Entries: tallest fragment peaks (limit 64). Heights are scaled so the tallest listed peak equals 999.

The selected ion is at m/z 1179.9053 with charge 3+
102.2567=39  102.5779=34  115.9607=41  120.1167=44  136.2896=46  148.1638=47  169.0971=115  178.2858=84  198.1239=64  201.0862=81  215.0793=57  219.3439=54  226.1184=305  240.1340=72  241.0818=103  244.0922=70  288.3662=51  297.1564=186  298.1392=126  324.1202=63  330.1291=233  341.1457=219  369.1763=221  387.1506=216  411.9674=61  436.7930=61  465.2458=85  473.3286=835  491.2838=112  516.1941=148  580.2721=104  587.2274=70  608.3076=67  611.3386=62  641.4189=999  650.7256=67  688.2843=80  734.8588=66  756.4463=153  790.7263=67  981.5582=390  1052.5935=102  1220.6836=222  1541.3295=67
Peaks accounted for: 473.3286 = y2; 641.4189 = y4; 756.4463 = y5; 981.5582 = y7; 491.2838 = y7^2+; 1052.5935 = y8; 1220.6836 = y10; 330.1291 = b3; 387.1506 = b4; 516.1941 = b5; 587.2274 = b6; 688.2843 = b7; 241.0818 = b2-H2O; 169.0971 = int AP; 198.1239 = int PQ-CO; 201.0862 = int EA; 226.1184 = int PQ; 240.1340 = int APA; 244.0922 = int QD; 297.1564 = int PQA; 298.1392 = int PAE; 341.1457 = int PQD; 369.1763 = int APAE; 465.2458 = int PQAPA; 580.2721 = int PAAPQD
Candidate: (ac)-SEAGEATGTTSSSSSSLPQAPAEAAPAAPQDPAPK(tmt), 90%
Mods: acetylation on the N-terminus and a TMT 6/10/11-plex tag on K35
Calculated monoisotopic mass: 3536.6957 Da
Bonds covered: 11 of 34
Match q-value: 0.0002
Precursor neutral mass: 3536.694 Da
Residues the ladder does not order: S1-A3, G8-A25, P26-A27, P29-Q30, P32-A33, P34-K35

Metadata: The sample was taken from Canis lupus familiaris. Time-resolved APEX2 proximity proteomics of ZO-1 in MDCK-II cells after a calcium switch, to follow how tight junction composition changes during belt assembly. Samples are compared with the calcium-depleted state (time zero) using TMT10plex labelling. The sample: strain: MDCK-II. Proteins were digested with trypsin. MS instrument: Orbitrap Fusion Lumos.